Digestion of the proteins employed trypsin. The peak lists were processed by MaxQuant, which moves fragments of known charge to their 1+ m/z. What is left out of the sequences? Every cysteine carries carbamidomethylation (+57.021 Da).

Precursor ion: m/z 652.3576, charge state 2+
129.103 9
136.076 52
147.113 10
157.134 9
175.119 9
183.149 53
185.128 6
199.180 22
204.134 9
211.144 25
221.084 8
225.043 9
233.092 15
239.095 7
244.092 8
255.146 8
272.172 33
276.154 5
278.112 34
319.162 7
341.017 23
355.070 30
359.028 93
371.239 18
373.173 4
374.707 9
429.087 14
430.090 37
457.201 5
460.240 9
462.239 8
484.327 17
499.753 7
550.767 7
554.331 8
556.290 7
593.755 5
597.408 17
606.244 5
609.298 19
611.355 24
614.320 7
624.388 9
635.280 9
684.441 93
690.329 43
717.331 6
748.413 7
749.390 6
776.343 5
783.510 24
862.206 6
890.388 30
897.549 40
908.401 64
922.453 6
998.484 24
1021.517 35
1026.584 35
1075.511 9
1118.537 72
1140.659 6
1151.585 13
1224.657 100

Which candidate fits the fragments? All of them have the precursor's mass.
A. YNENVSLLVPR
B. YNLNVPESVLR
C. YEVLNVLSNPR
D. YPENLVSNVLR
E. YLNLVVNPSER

A
Per candidate, the matched b and y ions number 10 for A, 4 for B, 3 for C, 2 for D and 2 for E.

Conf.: 0.90
Marked peaks: imm. Y = 136.076, y(1) = 175.119, y(2)-NH3 = 255.146, y(2) = 272.172, b(2) = 278.112, y(3) = 371.239, NENV internal = 457.201, y(4) = 484.327, y(5) = 597.408, y(6) = 684.441, y(7) = 783.510, y(8) = 897.549, y(9) = 1026.584